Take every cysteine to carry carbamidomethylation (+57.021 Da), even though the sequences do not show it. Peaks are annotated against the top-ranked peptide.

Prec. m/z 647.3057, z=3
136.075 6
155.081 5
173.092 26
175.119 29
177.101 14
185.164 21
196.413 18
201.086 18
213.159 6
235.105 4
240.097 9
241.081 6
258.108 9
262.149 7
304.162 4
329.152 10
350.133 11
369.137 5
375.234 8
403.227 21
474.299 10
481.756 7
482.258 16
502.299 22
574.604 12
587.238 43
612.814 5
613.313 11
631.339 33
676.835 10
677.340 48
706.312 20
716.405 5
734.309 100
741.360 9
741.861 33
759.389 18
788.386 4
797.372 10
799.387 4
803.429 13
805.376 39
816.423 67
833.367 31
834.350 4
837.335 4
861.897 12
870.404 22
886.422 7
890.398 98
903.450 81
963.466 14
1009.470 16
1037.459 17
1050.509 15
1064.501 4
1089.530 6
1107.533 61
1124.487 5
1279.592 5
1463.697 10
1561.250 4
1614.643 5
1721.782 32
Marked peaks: 175.12 -> y1 +R, 304.16 -> y2 +E, 403.23 -> y3 +V, 502.30 -> y4 +V, 631.34 -> y5 +E, 759.39 -> y6 +Q, 816.42 -> y7 +G, 903.45 -> y8 +S, 1050.51 -> y9 +F, 1107.53 -> y10 +G, 677.34 -> y12²⁺ +FV, 741.86 -> y13²⁺ +E, 329.15 -> b3 +RGD, 587.24 -> b5 +EE, 734.31 -> b6 +F, 833.37 -> b7 +V, 890.40 -> b8 +G, 1037.46 -> b9 +F, 1124.49 -> b10 +S, 799.39 -> y7-NH3, 886.42 -> y8-NH3, 1089.53 -> y10-H2O, 797.37 -> y14-H2O²⁺, 706.31 -> a6, 805.38 -> a7, 1009.47 -> a9, 235.11 -> FS internal, 240.10 -> QE-H2O internal, 258.11 -> QE internal
Match: RGDEEFVGFSGQEVVER
ID confidence: probable, 90%
Mods: none
Formula: C83H126N24O30
Bond coverage: 14 of 16
Source protein: Glutamine synthetase (SMACR_07837, A0A8S8ZSJ5)
Protein positions: 856-872
Protein's organism: Sordaria macrospora
Residues whose order the peaks leave open: R1-D3

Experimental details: The sample under study is from Sordaria macrospora. Sample conditions: strain: R19027 (wild type); genotype: wild type; genome: PRJNA391581; material: mycelium; time: 7 days; medium: BMM liquid medium; method: trypsin digestion, pH 8. The digestion used trypsin.